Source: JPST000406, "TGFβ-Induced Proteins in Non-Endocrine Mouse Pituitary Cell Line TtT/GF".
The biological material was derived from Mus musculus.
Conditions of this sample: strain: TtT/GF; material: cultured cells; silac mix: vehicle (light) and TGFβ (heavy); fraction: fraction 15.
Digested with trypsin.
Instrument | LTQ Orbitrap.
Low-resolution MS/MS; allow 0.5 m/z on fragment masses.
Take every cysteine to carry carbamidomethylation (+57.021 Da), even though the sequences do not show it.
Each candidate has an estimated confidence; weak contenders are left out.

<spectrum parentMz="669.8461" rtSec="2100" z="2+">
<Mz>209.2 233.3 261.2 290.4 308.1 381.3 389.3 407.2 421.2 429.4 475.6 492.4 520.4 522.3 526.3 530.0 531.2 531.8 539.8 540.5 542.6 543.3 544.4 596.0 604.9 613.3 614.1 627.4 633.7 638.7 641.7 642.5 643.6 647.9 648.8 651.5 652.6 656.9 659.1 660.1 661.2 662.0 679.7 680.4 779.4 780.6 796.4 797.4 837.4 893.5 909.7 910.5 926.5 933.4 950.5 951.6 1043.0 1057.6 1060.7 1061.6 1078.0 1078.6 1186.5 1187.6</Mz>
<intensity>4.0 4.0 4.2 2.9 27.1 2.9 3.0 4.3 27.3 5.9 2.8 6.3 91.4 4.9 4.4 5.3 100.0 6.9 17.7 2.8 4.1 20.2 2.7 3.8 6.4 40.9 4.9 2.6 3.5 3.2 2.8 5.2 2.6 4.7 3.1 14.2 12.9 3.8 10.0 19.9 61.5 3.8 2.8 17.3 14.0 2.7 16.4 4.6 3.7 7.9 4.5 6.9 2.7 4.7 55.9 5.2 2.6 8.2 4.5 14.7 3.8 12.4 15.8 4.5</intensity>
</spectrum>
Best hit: IFQGNVHNFEK(+6.02) (firm)
Mods: a heavy SILAC label on K11
Chemical formula: C55[13C]6H89N17O17
Theoretical neutral mass: 1337.6824 Da
Mass error: -3.5 ppm
Matched intensity: 56%
Backbone bonds with an ion: 9 of 10
Organism: Mus musculus
Ion assignments: {"y4": 543.3, "y5": 680.4, "y6": 779.4, "y8": 950.5, "y9": 1078.6, "y9++": 539.8, "y10++": 613.3, "b2": 261.2, "b3": 389.3, "b7": 796.4, "b8": 910.5, "b9": 1057.6, "b10": 1186.5, "y4-NH3": 526.3, "y8-NH3": 933.4, "y9-NH3": 1061.6, "b9-H2O++": 520.4, "a2": 233.3, "p-H2O++": 661.2, "y4 isotope": 544.4, "y6 isotope": 780.6, "b7 isotope": 797.4, "y8 isotope": 951.6, "b10 isotope": 1187.6}